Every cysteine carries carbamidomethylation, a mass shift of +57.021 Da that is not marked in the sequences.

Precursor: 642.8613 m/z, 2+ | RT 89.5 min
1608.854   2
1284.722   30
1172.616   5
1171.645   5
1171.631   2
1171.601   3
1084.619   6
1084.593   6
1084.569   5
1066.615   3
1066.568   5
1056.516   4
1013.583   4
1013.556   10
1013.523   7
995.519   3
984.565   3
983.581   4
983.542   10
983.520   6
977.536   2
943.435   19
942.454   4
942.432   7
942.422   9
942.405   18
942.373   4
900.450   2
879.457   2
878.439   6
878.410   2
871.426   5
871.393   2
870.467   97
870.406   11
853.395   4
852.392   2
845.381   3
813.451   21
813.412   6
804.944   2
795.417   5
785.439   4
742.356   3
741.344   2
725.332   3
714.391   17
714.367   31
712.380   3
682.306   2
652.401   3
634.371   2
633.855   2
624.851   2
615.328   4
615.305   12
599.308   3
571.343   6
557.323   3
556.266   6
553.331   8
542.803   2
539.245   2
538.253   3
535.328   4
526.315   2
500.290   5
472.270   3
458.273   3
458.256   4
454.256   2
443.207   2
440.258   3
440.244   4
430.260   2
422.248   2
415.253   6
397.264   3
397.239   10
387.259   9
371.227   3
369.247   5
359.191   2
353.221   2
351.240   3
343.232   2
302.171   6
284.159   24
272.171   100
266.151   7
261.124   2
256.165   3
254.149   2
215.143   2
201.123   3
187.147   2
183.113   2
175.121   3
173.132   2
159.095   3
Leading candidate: ISTIGVVDLDPR (99%)
PTMs: none
Theoretical neutral mass: 1283.7085 Da
Precursor mass error: -0.4 ppm
Bond coverage: 10 of 11
Protein match: Fatty-acid amide hydrolase 1 (D915_002661, A0A2H1CJY6)
Protein positions: 244-255
Precursor neutral mass: 1283.708 Da
Stretches of unproven order: L9-D10
Assignments: 272.171 y2, 870.467 y8, 714.367 y6, 1284.722 p, 284.159 b3-H2O, 813.451 y7, 615.305 y5, 983.542 y9, 1013.556 b10, 397.239 b4-H2O, 387.259 a4, 553.331 b6-H2O, 302.171 b3, 415.253 b4, 571.343 b6, 1084.593 y10, 369.247 int(IGVV), 500.290 y4, 1066.568 y10-H2O, 785.439 b8, 472.270 b5, 371.227 int(TIGV), 256.165 int(GVV), 652.401 b7-H2O, 175.121 y1, 201.123 b2, 542.803 y10²⁺, 183.113 b2-H2O, 359.191 int(STIG), 633.855 p-H2O²⁺, 1171.631 y11

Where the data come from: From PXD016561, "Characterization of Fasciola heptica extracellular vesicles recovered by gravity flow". The sample derives from Fasciola hepatica. The study characterises the protein cargo of extracellular vesicles released in vitro by adult Fasciola hepatica and isolated by a gravity flow dialysis method, comparing it with vesicles from differential centrifugation, and tests their immunomodulatory effects on murine dendritic cells. The deposited data are a shotgun proteomics identification of the gravity-flow vesicles. Experimental condition: material: extracellular vesicles from excretory-secretory products; time: adult stage, 5 h culture; extract: gravity flow dialysis isolation. Digestion of the proteins employed trypsin.